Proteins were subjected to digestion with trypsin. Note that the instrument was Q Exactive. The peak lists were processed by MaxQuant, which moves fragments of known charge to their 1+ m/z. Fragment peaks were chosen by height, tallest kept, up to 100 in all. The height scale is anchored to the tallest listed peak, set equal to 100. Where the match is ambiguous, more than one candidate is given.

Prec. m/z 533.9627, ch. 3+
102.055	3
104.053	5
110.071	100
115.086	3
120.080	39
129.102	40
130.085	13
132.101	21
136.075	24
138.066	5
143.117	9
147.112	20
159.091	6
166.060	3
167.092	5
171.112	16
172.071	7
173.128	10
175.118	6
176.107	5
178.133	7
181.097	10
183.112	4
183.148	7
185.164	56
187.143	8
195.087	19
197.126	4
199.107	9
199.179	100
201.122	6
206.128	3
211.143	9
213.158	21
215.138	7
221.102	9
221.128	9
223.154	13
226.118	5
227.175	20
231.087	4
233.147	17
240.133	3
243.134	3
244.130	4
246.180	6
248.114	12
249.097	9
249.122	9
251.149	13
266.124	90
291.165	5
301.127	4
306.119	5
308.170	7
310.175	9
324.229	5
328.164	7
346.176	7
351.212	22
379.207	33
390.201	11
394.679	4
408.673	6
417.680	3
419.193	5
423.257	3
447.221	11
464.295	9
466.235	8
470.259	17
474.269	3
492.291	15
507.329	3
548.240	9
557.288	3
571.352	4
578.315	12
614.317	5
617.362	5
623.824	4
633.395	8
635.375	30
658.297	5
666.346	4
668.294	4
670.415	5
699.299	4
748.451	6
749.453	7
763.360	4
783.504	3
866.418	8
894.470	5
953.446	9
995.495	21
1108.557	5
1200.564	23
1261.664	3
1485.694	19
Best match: LLAGHISSDKPTFTL
Reliability: 0.99
Lower-ranked matches: -
Monoisotopic mass: 1598.8668 Da
Precursor mass error: -0.3 ppm
Explained intensity: 42%
Cleavages seen: 7 of 14
Stretches of unproven order: A3-H5, S7-D9, P11-F13
Peak assignments:
* 132.10 = y1
* 233.15 = y2
* 578.32 = y5
* 995.50 = y9
* 227.18 = b2
* 492.29 = b5
* 894.47 = b9
* 215.14 = y2-H2O
* 614.32 = y11-H2O++
* 199.18 = a2
* 464.30 = a5
* 266.12 = int AGH
* 308.17 = int GHI
* 328.16 = int PTF-H2O
* 346.18 = int PTF
* 379.21 = int LAGH
* 447.22 = int PTFT
* 474.27 = int KPTF
* 110.07 = imm H
* 120.08 = imm F